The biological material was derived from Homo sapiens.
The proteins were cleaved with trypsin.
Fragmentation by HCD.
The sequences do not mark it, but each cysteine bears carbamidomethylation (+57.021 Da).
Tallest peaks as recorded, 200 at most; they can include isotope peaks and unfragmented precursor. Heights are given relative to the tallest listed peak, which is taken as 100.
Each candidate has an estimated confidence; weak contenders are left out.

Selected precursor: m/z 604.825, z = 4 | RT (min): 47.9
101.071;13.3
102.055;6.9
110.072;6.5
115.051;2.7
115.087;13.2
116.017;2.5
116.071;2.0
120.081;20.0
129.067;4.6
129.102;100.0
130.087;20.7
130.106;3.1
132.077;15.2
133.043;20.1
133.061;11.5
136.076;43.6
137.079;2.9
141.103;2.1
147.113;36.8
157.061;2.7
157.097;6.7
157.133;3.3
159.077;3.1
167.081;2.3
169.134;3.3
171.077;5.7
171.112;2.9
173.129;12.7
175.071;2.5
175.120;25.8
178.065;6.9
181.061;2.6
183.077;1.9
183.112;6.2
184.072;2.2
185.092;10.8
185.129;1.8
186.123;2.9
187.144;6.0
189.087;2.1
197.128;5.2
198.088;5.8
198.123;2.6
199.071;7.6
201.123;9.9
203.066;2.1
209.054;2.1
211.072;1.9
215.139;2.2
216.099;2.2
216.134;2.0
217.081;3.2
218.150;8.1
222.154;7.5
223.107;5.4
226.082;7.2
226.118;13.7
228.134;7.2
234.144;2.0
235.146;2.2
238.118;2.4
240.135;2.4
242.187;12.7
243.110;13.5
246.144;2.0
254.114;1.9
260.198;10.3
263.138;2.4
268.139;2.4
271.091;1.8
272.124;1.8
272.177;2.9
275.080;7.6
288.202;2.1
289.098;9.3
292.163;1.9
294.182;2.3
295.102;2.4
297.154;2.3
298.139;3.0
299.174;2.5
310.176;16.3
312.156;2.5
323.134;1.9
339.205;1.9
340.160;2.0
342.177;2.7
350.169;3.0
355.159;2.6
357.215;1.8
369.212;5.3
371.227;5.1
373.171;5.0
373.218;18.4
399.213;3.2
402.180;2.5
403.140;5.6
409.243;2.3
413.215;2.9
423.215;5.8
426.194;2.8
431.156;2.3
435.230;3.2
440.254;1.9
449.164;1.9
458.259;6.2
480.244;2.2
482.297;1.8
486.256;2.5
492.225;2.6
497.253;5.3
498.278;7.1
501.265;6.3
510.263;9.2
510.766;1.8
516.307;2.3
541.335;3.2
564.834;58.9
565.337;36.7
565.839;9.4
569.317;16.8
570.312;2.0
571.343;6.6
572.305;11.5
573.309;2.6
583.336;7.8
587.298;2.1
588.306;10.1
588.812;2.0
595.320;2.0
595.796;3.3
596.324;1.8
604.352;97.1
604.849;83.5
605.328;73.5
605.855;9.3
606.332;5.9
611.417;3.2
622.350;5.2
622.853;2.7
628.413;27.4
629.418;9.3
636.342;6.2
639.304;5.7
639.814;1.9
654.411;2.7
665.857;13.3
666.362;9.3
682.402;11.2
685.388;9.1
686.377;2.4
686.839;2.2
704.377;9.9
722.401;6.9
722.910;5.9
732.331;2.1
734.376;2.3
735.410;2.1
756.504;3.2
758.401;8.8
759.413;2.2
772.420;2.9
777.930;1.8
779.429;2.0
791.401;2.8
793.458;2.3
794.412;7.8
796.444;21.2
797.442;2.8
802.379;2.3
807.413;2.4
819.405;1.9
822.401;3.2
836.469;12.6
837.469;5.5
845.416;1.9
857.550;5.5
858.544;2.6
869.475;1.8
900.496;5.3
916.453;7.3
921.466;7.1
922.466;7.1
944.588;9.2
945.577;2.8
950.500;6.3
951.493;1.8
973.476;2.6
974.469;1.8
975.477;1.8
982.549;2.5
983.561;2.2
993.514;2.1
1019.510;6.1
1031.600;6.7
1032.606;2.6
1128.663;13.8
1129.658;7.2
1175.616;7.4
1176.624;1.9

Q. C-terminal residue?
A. K (lysine).

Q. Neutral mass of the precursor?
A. 2415.271 Da, from (m/z − 1.00728) × 4.

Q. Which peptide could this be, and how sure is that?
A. LKESINCQLSDPSSTKPGTLLK
How sure: 99%

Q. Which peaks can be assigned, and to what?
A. {"147.11": "y1", "260.20": "y2", "187.14": "y3++", "628.41": "y6", "756.50": "y7", "857.55": "y8", "944.59": "y9", "1031.60": "y10", "516.31": "y10++", "1128.66": "y11", "564.83": "y11++", "622.35": "y12++", "665.86": "y13++", "722.40": "y14++", "242.19": "b2", "371.23": "b3", "458.26": "b4", "571.34": "b5", "685.39": "b6", "845.42": "b7", "423.22": "b7++", "973.48": "b8", "587.30": "b10++", "129.10": "y1-H2O", "130.09": "y1-NH3", "777.93": "y15-NH3++", "440.25": "b4-H2O", "254.11": "int. PSS-H2O", "272.12": "int. PSS", "369.21": "int. PGTL", "373.17": "int. PSST", "402.18": "int. CQL", "403.14": "int. NCQ", "482.30": "int. PGTLL", "501.27": "int. PSSTK", "101.07": "immonium Q", "102.06": "immonium E", "133.04": "immonium C(cam)", "130.11": "y1-H2O iso1", "565.34": "y11++ iso1", "565.84": "y11++ iso2", "622.85": "y12++ iso1", "629.42": "y6 iso1", "666.36": "y13++ iso1", "1032.61": "y10 iso1", "1129.66": "y11 iso1"}

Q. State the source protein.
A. Tripartite motif-containing protein 14 (TRIM14, Q14142), residues 231 to 252.